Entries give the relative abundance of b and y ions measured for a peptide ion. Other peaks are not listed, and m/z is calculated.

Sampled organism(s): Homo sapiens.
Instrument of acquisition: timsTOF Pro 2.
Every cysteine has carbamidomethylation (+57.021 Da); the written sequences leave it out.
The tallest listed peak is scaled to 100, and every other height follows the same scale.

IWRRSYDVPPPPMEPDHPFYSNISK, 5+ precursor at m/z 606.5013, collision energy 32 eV
300.171	5.9% b2
461.272	9.9% y4
489.251	67.8% b7^2
538.785	100.0% b8^2
546.777	11.0% y9^2
548.304	8.2% y5
587.312	18.4% b9^2
604.291	9.2% y10^2
635.838	8.4% b10^2
652.817	13.7% y11^2
684.365	10.0% b11^2
711.367	7.2% y6
717.338	12.2% y12^2
782.859	11.0% y13^2
798.411	8.7% b13^2
831.385	11.1% y14^2
858.436	5.0% y7
879.911	8.3% y15^2
928.438	12.4% y16^2
955.488	9.7% y8
1076.564	5.5% b8
1092.547	6.2% y9
1159.562	6.3% b19^2
1304.627	3.2% y11

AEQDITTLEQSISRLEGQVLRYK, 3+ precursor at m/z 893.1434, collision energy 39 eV
329.146	26.3% b3
444.173	44.9% b4
466.277	29.4% y3
557.257	47.1% b5
579.361	24.5% y4
631.372	23.5% y10^2
658.304	23.2% b6
674.888	66.6% y11^2
678.430	19.2% y5
731.430	66.0% y12^2
774.946	51.4% y13^2
806.488	12.7% y6
838.976	29.1% y14^2
863.510	21.4% y7
872.436	49.5% b8
903.497	31.6% y15^2
907.960	33.1% b16^2
960.039	23.5% y16^2
992.552	9.6% y8
1001.479	33.1% b9
1010.563	30.3% y17^2
1061.087	100.0% y18^2
1117.629	41.2% y19^2
1129.537	21.4% b10
1175.142	24.1% y20^2
1239.172	25.1% y21^2
1329.653	14.6% b12
1572.786	18.6% b14

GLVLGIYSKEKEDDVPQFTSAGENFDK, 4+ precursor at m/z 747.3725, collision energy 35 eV
270.181	54.8% b3
383.265	15.9% b4
434.196	49.5% y8^2
440.287	45.7% b5
484.720	38.9% y9^2
523.251	17.8% y4
553.371	32.2% b6
709.315	100.0% y6
716.434	16.8% b7
716.888	11.1% b13^2
774.401	51.0% b14^2
780.352	39.4% y7
823.935	40.4% b15^2
867.384	92.3% y8
872.462	44.2% b16^2
936.491	65.9% b17^2
968.432	33.2% y9
1010.025	53.9% b18^2
1060.604	18.3% b10
1115.500	38.0% y10
1217.556	36.5% y21^2
1232.616	59.6% b23^2
1547.795	39.4% b14

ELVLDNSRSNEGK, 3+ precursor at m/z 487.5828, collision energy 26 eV
204.134	27.8% y2
243.134	19.8% b2
342.202	19.6% b3
446.218	24.3% y8^2
447.220	25.1% y4
503.731	39.3% y9^2
534.252	23.9% y5
560.273	100.0% y10^2
609.807	50.1% y11^2
666.349	27.0% y12^2
777.385	16.0% y7
891.428	27.6% y8
1006.455	30.7% y9
1119.539	19.2% y10
1128.564	13.5% b10

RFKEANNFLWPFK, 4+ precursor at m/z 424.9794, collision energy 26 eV
304.177	61.3% b2
316.679	97.6% b5^2
373.701	77.4% b6^2
391.234	84.5% y3
430.722	58.3% b7^2
504.257	6.5% b8^2
561.314	46.4% b4
577.313	50.0% y4
632.352	100.0% b5
746.394	22.0% b6
860.437	41.7% b7

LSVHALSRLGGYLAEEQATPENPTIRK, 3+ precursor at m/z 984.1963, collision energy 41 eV
614.398	94.1% y5
621.372	89.2% b6
784.433	47.1% b15^2
948.502	65.7% b18^2
954.537	100.0% y8
987.500	21.6% y18^2
999.026	68.6% b19^2
1126.621	78.4% y10
1257.669	35.3% y23^2
1367.779	53.9% b13

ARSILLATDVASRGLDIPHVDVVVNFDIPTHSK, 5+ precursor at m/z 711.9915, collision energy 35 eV
371.204	17.6% y3
472.251	18.9% y4
529.767	17.8% y9^2
569.304	100.0% y5
654.430	13.9% b6
682.388	16.7% y6
725.467	24.7% b7
785.417	20.9% y14^2
797.415	46.3% y7
820.460	24.0% b16^2
877.002	7.9% b17^2
925.528	21.1% b18^2
941.541	16.1% b9
944.484	11.9% y8
1043.592	29.5% b20^2
1058.526	17.2% y9
1101.105	13.2% b21^2
1249.708	17.6% b24^2

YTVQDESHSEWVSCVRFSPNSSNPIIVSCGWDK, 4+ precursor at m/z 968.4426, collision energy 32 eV
448.219	45.0% y3
482.731	100.0% y8^2
492.245	16.7% b4
505.241	30.7% y4
587.800	55.9% y10^2
644.821	35.0% y11^2
665.271	25.8% y5
688.337	51.7% y12^2
731.853	27.3% y13^2
752.303	33.1% y6
837.401	29.5% y15^2
851.372	14.0% y7
964.456	90.6% y8
1032.502	43.8% y18^2
1055.968	21.9% b17^2
1077.540	3.3% y9
1099.484	28.3% b18^2
1174.593	18.2% y10
1176.480	23.7% b10
1205.568	24.0% y21^2
1248.548	23.4% b21^2
1288.635	23.7% y11
1292.064	25.8% b22^2
1349.085	31.9% b23^2
1461.628	21.0% b12

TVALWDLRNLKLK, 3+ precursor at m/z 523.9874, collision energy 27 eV
201.123	1.9% b2
260.197	3.1% y2
272.160	2.0% b3
385.245	1.5% b4
388.292	1.0% y3
442.806	5.8% y7^2
478.272	2.4% b8^2
500.319	3.4% y8^2
501.376	2.6% y4
571.324	1.2% b5
593.359	8.8% y9^2
615.419	2.1% y5
649.901	15.7% y10^2
655.883	2.4% b11^2
685.419	100.0% y11^2
686.351	1.7% b6
712.425	2.6% b12^2
734.954	2.8% y12^2
771.520	1.5% y6
799.435	1.3% b7
884.604	2.0% y7
955.536	2.0% b8
999.631	1.1% y8
1182.663	2.0% b10
1185.710	1.7% y9

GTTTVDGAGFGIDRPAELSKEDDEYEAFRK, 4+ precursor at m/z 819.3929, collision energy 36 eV
361.172	79.2% b4
450.282	50.8% y3
460.240	100.0% b5
575.267	50.3% b6
703.326	36.6% b8
760.347	36.1% b9
813.425	55.8% y6
815.391	81.4% y13^2
907.416	35.0% b10
942.468	25.1% y7
964.437	65.6% b11
1042.008	55.2% y17^2
1057.495	55.8% y8
1099.522	26.2% y18^2
1156.064	90.7% y19^2
1172.522	33.3% y9
1184.574	66.1% y20^2
1258.109	6.0% y21^2
1301.564	38.8% y10
1408.162	41.5% y25^2
1445.702	37.7% b15

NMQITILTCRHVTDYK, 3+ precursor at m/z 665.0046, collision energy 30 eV
310.176	24.0% y2
374.149	24.6% b3
425.203	18.8% y3
487.233	11.4% b4
526.251	15.9% y4
539.759	7.0% y8^2
588.281	18.0% b5
590.282	22.8% y9^2
625.319	23.0% y5
646.824	16.8% y10^2
701.365	16.1% b6
703.366	34.2% y11^2
753.890	42.2% y12^2
762.378	16.6% y6
810.432	44.3% y13^2
814.449	14.3% b7
842.419	34.8% b14^2
874.462	100.0% y14^2
918.479	10.4% y7
939.982	14.5% y15^2
1075.527	10.4% b9
1078.510	23.6% y8
1179.557	9.3% y9
1292.642	12.0% y10

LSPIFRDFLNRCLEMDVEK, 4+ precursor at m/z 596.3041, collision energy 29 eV
276.155	61.3% y2
375.224	49.2% y3
490.251	27.4% y4
602.330	35.5% b10^2
621.291	40.3% y5
647.300	62.9% y10^2
703.842	100.0% y11^2
750.334	57.3% y6
777.376	62.1% y12^2

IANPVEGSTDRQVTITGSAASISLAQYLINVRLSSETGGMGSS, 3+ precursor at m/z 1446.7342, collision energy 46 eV
596.234	60.4% y7
812.309	61.5% y9
985.486	67.7% y19^2
1168.526	53.1% y12
1185.119	100.0% b24^2
1268.623	68.8% b12
1367.691	76.0% b13
1422.740	50.0% b28^2
1585.838	83.3% b31^2

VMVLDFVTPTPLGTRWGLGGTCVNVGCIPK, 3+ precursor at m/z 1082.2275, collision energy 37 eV
330.185	97.4% b3
443.269	67.5% b4
558.296	94.7% b5
705.364	35.8% b6
804.432	90.1% b7
887.448	45.0% y16^2
905.480	100.0% b8
907.487	15.9% b16^2
937.972	37.1% y17^2
1071.551	41.7% y20^2
1170.601	65.6% y22^2
1180.100	80.1% b22^2
1200.633	96.7% b11
1221.125	52.3% y23^2
1229.635	84.8% b23^2
1270.659	62.9% y24^2
1313.717	16.6% b12
1344.193	71.5% y25^2
1401.707	44.4% y26^2
1458.249	55.6% y27^2